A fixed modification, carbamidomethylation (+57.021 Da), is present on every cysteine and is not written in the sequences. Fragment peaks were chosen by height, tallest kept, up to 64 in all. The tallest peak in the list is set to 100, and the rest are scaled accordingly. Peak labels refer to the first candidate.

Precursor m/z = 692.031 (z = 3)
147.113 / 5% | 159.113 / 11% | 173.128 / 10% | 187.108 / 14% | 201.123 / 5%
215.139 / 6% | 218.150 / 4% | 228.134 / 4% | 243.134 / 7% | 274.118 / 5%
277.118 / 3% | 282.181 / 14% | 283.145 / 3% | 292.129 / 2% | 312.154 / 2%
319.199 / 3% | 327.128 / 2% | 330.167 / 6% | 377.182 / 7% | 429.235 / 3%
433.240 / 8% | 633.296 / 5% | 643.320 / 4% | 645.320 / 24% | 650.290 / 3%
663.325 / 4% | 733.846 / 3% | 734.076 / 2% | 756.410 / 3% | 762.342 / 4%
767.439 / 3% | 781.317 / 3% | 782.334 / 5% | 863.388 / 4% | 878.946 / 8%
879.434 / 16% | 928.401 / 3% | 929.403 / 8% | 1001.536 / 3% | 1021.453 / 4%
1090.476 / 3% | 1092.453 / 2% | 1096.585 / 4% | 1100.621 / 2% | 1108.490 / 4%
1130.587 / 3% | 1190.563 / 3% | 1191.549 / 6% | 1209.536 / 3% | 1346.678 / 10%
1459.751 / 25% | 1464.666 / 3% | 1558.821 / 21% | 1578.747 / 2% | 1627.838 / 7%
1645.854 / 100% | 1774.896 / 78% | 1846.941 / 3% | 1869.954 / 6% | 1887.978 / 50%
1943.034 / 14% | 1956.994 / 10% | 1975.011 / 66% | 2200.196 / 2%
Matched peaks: 1645.854 (y15); 1774.896 (y16); 1975.011 (y18); 1887.978 (y17); 1459.751 (y13); 645.320 (y6); 1558.821 (y14); 187.108 (b2); 282.181 (b3-H2O); 159.113 (a2); 1346.678 (y12); 1956.994 (y18-H2O); 878.946 (y16-H2O++); 433.240 (y4); 243.134 (internal-LE); 1627.838 (y15-H2O); 215.139 (internal-LE-CO); 1869.954 (y17-H2O); 330.167 (internal-SLE); 201.123 (y2-NH3); 147.113 (y1); 218.150 (y2); 1190.563 (y11); 319.199 (y3); 429.235 (b4); 327.128 (internal-PDN); 312.154 (internal-PVD)
Top candidate: VSLESVIRPVDSFPDNTAK (0.99)
Modifications: none
Formula: C91H148N24O31
Theoretical neutral mass: 2073.0742 Da
Share of listed intensity explained: 75%
Bonds covered: 13 of 18
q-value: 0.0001
Source protein: Amine oxidase [copper-containing] zeta, peroxisomal (CuAOzeta, Q8L866)
Residues: 45-63
Precursor neutral mass: 2073.071 Da
Order not fixed by the main ion series: P9-F13, P14-D15

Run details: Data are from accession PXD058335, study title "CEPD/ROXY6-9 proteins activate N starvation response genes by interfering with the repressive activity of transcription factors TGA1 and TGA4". The sample was sourced from Arabidopsis thaliana. Recorded for this sample: strain: Col-0; material: root; treatment: biotin 150 µM, 1 h; extract: streptavidin pull-down of biotinylated proteins. The sample was digested using trypsin. Acquisition was done on Q Exactive HF. The software merged each recognised isotope cluster into one peak at charge 1.